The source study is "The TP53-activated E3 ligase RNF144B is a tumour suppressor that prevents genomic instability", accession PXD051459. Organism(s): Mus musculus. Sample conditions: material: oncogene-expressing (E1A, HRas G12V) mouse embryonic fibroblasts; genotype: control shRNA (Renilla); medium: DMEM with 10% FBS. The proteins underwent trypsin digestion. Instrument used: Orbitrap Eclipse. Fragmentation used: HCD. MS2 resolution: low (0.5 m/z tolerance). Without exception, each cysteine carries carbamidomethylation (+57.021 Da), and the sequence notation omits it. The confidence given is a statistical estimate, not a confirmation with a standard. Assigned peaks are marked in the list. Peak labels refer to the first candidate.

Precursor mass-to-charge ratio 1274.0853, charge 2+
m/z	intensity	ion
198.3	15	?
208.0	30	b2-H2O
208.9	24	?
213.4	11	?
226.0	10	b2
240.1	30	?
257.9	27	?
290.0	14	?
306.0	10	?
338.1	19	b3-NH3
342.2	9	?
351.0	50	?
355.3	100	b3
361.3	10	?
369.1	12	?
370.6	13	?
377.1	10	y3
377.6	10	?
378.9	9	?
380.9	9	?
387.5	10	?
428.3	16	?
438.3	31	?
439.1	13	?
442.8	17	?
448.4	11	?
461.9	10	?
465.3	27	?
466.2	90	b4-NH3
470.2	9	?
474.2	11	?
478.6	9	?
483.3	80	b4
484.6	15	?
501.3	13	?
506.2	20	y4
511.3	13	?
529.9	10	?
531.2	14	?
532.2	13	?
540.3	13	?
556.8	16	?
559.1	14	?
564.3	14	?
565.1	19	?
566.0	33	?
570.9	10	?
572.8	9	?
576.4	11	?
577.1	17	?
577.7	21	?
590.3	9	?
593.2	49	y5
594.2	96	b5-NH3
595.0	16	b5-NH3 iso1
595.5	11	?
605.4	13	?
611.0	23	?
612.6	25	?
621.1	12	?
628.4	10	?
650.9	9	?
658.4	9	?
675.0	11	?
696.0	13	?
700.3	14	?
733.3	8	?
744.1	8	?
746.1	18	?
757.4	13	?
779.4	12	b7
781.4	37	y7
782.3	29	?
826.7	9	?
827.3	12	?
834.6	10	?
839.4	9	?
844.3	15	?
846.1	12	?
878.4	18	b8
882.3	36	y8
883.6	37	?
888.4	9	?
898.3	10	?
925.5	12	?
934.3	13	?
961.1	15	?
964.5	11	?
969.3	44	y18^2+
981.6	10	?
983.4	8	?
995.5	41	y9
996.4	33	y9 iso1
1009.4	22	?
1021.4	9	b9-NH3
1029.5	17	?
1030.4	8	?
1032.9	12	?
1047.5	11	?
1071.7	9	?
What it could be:
#1 QPEQQPAVCEAEGQLTSTSETTR: high
Elemental formula: C102H167N31O43S
Precursor error: +0.2 ppm
Bonds covered: 12 of 22
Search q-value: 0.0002
From protein: STE20-like serine/threonine-protein kinase (Slk, O54988)
Measured neutral mass: 2546.156 Da